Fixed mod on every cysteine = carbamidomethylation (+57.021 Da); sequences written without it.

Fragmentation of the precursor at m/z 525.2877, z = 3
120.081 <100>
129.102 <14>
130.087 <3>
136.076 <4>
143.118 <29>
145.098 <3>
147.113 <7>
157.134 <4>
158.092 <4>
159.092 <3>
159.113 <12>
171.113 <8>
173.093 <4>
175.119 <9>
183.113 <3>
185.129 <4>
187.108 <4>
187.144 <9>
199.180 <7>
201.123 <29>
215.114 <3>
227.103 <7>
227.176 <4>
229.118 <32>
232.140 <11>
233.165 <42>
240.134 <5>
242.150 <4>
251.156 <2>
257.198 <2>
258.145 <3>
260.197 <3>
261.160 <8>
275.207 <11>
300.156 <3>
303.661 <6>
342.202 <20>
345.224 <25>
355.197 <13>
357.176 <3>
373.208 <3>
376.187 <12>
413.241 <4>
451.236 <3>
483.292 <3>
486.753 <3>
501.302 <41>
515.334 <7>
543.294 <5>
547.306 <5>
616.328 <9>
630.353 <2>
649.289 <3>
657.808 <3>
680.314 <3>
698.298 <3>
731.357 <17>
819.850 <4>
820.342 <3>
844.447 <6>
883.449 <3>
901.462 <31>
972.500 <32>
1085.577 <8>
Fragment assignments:
* 147.113 = y1
* 275.207 = y2
* 501.302 = y4
* 251.156 = y4^2+
* 616.328 = y5
* 731.357 = y6
* 844.447 = y7
* 901.462 = y8
* 451.236 = y8^2+
* 972.500 = y9
* 486.753 = y9^2+
* 1085.577 = y10
* 543.294 = y10^2+
* 261.160 = b2
* 376.187 = b3
* 129.102 = y1-H2O
* 130.087 = y1-NH3
* 257.198 = y2-H2O
* 483.292 = y4-H2O
* 242.150 = y4-H2O^2+
* 300.156 = y5-NH3^2+
* 357.176 = y6-H2O^2+
* 883.449 = y8-H2O
* 233.165 = a2
* 143.118 = GI-CO internal
* 157.134 = LA-CO internal
* 171.113 = GI internal
* 185.129 = LA internal
* 199.180 = LL-CO internal
* 201.123 = LD-CO internal
* 227.103 = PE internal
* 227.176 = LL internal
* 229.118 = LD internal
* 240.134 = EK-H2O internal
* 258.145 = EK internal
* 342.202 = LDL internal
* 355.197 = PEK internal
* 413.241 = DLLA internal
* 120.081 = imm F
Peptide call: FLDLLAGIDDPEKK
Confidence in the match: 99%
Chemical formula: C72H116N16O23
Error: +0.9 ppm
Backbone bonds with an ion: 11 of 13
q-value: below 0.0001
From protein: GMP synthase [glutamine-hydrolyzing] (guaA, Q8DU81)
Organism: Streptococcus mutans
Neutral mass: 1572.841 Da

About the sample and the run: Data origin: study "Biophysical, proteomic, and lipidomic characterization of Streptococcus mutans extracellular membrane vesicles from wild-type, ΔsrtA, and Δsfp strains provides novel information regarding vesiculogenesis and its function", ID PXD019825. Sample species: Streptococcus mutans serotype C. Experimental condition: material: cytoplasmic membrane; medium: Terleckyj defined medium; genotype: wild type. Protein cleavage by trypsin. Data acquired on Q Exactive HF.